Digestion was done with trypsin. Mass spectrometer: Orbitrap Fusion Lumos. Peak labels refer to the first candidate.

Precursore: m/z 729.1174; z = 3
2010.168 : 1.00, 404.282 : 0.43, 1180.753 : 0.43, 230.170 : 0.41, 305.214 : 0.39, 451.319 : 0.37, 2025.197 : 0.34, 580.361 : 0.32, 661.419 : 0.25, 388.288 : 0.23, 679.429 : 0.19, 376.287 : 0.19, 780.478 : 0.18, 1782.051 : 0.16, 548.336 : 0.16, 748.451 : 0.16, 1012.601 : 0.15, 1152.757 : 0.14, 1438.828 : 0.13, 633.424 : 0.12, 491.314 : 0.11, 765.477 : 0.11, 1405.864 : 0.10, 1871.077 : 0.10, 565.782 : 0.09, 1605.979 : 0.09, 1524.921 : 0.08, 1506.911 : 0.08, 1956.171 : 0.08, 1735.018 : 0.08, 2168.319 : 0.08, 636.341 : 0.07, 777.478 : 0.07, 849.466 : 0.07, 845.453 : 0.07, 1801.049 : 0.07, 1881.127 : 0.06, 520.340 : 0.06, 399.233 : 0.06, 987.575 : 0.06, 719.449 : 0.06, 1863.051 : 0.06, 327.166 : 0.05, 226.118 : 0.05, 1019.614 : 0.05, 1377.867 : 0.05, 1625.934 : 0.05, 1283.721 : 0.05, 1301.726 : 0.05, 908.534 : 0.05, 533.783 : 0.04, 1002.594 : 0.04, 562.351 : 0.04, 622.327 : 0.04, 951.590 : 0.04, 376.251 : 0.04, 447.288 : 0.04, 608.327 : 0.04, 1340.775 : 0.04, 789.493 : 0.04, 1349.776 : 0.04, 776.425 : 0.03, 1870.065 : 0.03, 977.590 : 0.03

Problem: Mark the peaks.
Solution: 451.32 [y1] | 580.36 [y2] | 679.43 [y3] | 780.48 [y4] | 908.53 [y5] | 719.45 [y7^2] | 1524.92 [y8] | 1782.05 [y11] | 404.28 [b1] | 491.31 [b2] | 548.34 [b3] | 661.42 [b4] | 748.45 [b5] | 1180.75 [b6] | 1405.86 [b8] | 1506.91 [b9] | 1605.98 [b10] | 1735.02 [b11] | 562.35 [y2-H2O] | 987.58 [y6-H2O] | 376.29 [a1] | 520.34 [a3] | 633.42 [a4] | 1152.76 [a6] | 1377.87 [a8] | 226.12 [int(PQ)] | 327.17 [int(PQT)] | 305.21 [intact tag]

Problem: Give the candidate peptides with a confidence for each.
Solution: {"[TMTpro]-VSGISK[TMTpro]PQTVEK[TMTpro]": "99%"}

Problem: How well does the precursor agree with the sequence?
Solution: Error +0.2 ppm vs. calculated m/z 729.1173.